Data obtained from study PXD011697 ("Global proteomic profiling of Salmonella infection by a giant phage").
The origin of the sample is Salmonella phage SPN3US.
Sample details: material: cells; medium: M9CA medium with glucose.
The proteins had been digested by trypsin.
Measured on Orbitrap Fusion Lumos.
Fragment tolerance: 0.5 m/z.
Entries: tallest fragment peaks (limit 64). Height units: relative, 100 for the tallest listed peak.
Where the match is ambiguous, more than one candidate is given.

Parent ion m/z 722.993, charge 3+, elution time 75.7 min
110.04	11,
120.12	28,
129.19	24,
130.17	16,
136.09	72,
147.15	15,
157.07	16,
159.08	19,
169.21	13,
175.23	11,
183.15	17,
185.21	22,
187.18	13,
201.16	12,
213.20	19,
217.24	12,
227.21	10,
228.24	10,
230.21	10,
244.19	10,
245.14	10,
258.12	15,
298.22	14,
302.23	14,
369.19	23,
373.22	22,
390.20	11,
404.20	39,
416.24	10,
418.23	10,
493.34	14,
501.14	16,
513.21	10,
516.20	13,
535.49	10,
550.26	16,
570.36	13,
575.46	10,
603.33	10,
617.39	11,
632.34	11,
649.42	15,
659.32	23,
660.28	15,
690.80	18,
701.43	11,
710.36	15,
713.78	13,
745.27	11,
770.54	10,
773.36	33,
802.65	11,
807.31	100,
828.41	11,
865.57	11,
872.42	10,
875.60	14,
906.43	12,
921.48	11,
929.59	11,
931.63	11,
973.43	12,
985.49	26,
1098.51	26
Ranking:
1. VEM(+15.99)HFLPDIYVPC(+57.02)DQC(+57.02)K [0.99]
Molecular formula: C95H143N23O29S3
Theoretical neutral mass: 2165.9584 Da
Explained intensity: 44%
Backbone bonds with an ion: 10 of 16
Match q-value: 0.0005
What each peak is: y6 = 807.31, immonium Y = 136.09, y6(2+) = 404.20, b6 = 773.36, immonium F = 120.12, b9 = 1098.51, b8 = 985.49, y4 = 550.26, y1 = 147.15, y5 = 710.36, y10(2+) = 649.42, b8(2+) = 493.34, y7 = 906.43, a2 = 201.16, immonium H = 110.04, a5 = 632.34, y3-17 = 418.23, y8(2+) = 535.49, b4 = 513.21